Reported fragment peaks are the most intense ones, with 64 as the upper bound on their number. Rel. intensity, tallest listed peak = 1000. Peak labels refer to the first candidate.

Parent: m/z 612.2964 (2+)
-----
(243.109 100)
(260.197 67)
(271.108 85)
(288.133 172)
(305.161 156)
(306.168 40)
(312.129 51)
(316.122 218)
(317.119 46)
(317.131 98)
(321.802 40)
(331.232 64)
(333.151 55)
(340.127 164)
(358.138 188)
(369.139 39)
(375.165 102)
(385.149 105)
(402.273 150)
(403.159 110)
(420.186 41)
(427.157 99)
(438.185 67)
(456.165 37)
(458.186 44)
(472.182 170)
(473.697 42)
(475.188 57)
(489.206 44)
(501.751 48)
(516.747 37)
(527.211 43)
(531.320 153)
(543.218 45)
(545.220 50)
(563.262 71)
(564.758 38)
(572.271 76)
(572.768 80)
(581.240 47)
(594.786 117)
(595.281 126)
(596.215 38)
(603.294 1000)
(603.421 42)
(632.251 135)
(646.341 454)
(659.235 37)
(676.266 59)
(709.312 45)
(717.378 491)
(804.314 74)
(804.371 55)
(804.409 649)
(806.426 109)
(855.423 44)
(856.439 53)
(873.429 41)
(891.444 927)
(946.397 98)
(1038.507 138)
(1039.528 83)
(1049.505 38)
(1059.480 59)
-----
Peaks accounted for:
260.197 y2
305.161 a2
331.232 y3
333.151 b2
402.273 y4
403.159 b3-NH3
420.186 b3
489.206 b4-H2O
531.320 y5
603.294 precursor-H2O++
646.341 y6
676.266 b6-NH3
717.378 y7
804.314 b7-H2O
804.409 y8
873.429 y9-H2O
891.444 y9
946.397 b9-H2O
1038.507 y10
1059.480 b10-H2O
Possible peptides:
#1 (cam)-QFSSADEAALK - high, 90%
Mods: carbamidomethylation on the N-terminus | Molecular formula: C52H82N14O20 | Calculated monoisotopic mass: 1222.5830 Da | Protein: Methylcrotonoyl-CoA carboxylase beta chain, mitochondrial (MCCC2, Q9HCC0) | Protein positions: 496-506 | Order not fixed by the main ion series: L10-K11

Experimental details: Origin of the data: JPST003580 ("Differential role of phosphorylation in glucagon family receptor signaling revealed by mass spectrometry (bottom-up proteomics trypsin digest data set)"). The sample analysed here came from Homo sapiens. Cleavage enzyme: trypsin.